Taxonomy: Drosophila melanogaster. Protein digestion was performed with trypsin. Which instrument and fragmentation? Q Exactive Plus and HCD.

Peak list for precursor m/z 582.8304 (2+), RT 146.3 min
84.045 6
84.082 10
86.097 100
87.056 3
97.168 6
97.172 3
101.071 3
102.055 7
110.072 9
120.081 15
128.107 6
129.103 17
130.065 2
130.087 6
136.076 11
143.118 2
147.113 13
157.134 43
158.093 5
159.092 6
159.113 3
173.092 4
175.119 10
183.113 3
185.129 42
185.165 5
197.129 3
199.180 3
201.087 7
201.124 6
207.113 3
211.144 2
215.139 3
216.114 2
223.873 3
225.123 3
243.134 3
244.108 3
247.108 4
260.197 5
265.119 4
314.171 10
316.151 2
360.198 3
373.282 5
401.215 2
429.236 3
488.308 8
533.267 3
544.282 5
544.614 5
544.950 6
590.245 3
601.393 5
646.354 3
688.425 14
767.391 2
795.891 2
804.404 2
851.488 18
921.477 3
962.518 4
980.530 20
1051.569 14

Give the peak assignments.
147.113 (y1 +K) | 260.197 (y2 +I) | 373.282 (y3 +L) | 488.308 (y4 +D) | 601.393 (y5 +I) | 688.425 (y6 +S) | 851.488 (y7 +Y) | 980.530 (y8 +E) | 1051.569 (y9 +A) | 185.129 (b2 +LA) | 314.171 (b3 +E) | 129.103 (y1-H2O) | 130.087 (y1-NH3) | 962.518 (y8-H2O) | 157.134 (a2) | 173.092 (int. AE-CO) | 183.113 (int. SI-H2O) | 201.087 (int. AE) | 201.124 (int. SI) | 316.151 (int. SID) | 429.236 (int. SIDL) | 84.045 (immonium E-H2O) | 84.082 (immonium K-NH3) | 86.097 (immonium L/I) | 102.055 (immonium E) | 136.076 (immonium Y)

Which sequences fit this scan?
LAEYSIDLIK - firm, 99%

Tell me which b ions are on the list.
b2 and b3.

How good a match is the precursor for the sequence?
m/z calculated: 582.8292. Resulting error: +2.1 ppm.